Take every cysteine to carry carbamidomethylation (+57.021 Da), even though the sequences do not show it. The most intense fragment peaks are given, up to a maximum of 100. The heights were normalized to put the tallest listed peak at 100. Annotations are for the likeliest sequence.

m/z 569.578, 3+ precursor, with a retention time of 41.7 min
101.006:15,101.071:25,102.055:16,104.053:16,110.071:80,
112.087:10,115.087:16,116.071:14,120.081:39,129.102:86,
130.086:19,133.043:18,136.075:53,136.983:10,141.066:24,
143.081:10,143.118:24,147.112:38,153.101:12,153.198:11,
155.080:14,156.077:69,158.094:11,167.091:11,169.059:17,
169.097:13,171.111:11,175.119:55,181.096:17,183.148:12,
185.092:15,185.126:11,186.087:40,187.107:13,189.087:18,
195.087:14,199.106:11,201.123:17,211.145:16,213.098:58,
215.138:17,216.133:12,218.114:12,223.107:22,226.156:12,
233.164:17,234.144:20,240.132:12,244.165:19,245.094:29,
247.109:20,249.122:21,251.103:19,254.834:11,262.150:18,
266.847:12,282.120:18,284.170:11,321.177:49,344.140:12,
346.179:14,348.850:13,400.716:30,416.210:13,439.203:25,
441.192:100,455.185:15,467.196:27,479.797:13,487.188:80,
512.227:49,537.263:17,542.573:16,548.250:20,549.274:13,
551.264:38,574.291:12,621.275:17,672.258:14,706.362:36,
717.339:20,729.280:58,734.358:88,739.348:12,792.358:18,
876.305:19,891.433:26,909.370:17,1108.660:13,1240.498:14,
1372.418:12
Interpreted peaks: 104.053 is imm. M, 110.071 is imm. H, 133.043 is imm. C(cam), 156.077 is y1, 158.094 is a2, 169.059 is b2-NH3, 186.087 is b2, 195.087 is y2-H2O, 213.098 is y2, 282.120 is int(SGH), 344.140 is y3, 416.210 is b9(2+), 439.203 is a5, 441.192 is y4, 455.185 is y9-CH4SO(2+), 467.196 is b5, 487.188 is y9(2+), 512.227 is y5, 621.275 is b7, 672.258 is y6, 706.362 is a8, 717.339 is b8-NH3, 729.280 is y7, 734.358 is b8, 876.305 is y8, 909.370 is y9-CH4SO
Rank 1: ANSGHPGLPM(ox)GCAPMGH (99%)
Theoretical neutral mass: 1705.7123 Da
Share of listed intensity explained: 42%
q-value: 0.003
Protein's organism: Marchantia polymorpha
Stretches of unproven order: A1-N2, S3-H5, P6-G7

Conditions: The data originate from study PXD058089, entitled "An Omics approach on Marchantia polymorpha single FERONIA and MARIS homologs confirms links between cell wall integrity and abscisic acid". Material from Marchantia polymorpha was analysed. Experimental condition: run type: fraction series; material: thallus with rhizoids; pooled conditions: Tak-1, Tak-2, Mpfer-1, Mpmri-1; extract: strong cation exchange fractionation; fraction: SCX fraction 7. Cleaved with trypsin. The measurements used Q Exactive Plus as the mass spectrometer and HCD for fragmentation.